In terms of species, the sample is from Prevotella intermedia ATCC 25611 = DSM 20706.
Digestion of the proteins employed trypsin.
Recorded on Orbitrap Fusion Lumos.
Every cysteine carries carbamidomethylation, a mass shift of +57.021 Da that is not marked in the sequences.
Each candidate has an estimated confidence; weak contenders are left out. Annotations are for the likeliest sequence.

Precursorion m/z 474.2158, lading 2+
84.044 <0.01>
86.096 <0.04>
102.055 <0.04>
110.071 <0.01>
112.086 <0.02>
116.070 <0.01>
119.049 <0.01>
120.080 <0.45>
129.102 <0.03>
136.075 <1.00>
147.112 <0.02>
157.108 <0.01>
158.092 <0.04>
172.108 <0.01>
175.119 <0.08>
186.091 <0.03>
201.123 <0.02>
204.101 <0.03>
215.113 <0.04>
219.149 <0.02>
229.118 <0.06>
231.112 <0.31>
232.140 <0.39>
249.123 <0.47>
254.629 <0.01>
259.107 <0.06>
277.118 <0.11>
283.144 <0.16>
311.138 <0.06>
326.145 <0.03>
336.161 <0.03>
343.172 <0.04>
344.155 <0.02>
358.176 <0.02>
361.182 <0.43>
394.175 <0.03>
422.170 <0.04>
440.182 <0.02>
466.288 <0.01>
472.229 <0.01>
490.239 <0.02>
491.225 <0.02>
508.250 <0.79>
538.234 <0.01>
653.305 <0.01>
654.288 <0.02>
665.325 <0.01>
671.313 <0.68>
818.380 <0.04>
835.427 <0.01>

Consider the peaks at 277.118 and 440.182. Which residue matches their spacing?
The step is 163.064; tyrosine (Y) has residue mass 163.063 and matches it.

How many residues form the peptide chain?
Length: 7 residues.

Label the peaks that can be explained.
| m/z | ion |
|---|---|
| 175.119 | y1 |
| 232.140 | y2 |
| 361.182 | y3 |
| 508.250 | y4 |
| 254.629 | y4^2+ |
| 671.313 | y5 |
| 336.161 | y5^2+ |
| 818.380 | y6 |
| 277.118 | b2 |
| 440.182 | b3 |
| 157.108 | y1-H2O |
| 158.092 | y1-NH3 |
| 215.113 | y2-NH3 |
| 343.172 | y3-H2O |
| 344.155 | y3-NH3 |
| 490.239 | y4-H2O |
| 491.225 | y4-NH3 |
| 653.305 | y5-H2O |
| 654.288 | y5-NH3 |
| 259.107 | b2-H2O |
| 422.170 | b3-H2O |
| 102.055 | a1 |
| 249.123 | a2 |
| 283.144 | int FY-CO |
| 311.138 | int FY |
| 84.044 | imm(E-H2O) |
| 112.086 | imm(R-NH3) |
| 120.080 | imm(F) |
| 136.075 | imm(Y) |

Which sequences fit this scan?
1) EFYFEGR (confidence 99%)

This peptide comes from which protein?
RagB/SusD family nutrient uptake outer membrane protein (CTM46_03475, A0A2D3LMG8), residues 485 to 491; it is shared, with other genes numbering 12.

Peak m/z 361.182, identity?
m/z: 361.182 | Ion: y3 | Description: the last 3 residues (EGR), charge 1+

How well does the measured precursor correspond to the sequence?
A theoretical m/z of 474.2165 puts the error at -1.5 ppm.